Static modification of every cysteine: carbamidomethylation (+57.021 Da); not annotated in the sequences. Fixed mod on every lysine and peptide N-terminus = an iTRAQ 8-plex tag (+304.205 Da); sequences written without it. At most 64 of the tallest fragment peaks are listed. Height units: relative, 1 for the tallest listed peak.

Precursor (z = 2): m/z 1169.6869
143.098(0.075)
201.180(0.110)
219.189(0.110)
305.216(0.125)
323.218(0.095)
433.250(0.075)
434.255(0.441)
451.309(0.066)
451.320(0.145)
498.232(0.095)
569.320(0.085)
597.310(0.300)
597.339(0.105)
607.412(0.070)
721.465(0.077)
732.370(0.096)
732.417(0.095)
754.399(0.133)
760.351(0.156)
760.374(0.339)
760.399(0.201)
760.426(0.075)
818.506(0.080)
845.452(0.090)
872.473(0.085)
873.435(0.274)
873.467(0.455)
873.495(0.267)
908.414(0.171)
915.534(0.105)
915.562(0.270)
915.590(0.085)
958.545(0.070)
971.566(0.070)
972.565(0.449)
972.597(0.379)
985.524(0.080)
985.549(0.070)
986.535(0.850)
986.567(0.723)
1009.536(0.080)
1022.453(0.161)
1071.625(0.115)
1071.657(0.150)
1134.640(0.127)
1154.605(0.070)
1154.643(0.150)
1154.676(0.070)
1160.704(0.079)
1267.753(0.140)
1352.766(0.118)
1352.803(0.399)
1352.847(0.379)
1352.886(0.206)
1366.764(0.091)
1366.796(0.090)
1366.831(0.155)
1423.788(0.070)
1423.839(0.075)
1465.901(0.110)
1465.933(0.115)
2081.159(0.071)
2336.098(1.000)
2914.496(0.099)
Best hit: EYYILPAIVGPPGGGVK (99%)
Modifications: only the fixed ones
Intensity explained: 40%
From protein: Uncharacterized protein (Ahy_B05g074262, A0A444YYD4)
Residues: 35-51
Explained peaks:
986.535: b5
873.467: b4
972.565: y8
434.255: b1
1352.803: y12
760.374: b3
597.310: b2
915.562: y7
1154.643: b7
1071.657: y9
451.320: y1
305.216: cleaved tag
1465.901: y13
1366.796: b9
569.320: a2
818.506: y6
721.465: y5
1423.839: b10
607.412: y3

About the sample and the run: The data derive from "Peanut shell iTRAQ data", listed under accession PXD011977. Sample: Arachis hypogaea. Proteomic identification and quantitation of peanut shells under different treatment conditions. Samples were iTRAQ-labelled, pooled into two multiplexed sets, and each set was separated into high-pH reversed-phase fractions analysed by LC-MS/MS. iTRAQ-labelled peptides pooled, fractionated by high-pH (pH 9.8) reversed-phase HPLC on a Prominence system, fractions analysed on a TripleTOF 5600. Experimental condition: run type: fraction series; material: shell; extract: high-pH reversed-phase peptide fraction; itraq channels: mixed treatment conditions. The digestion used trypsin. Run on TripleTOF 5600.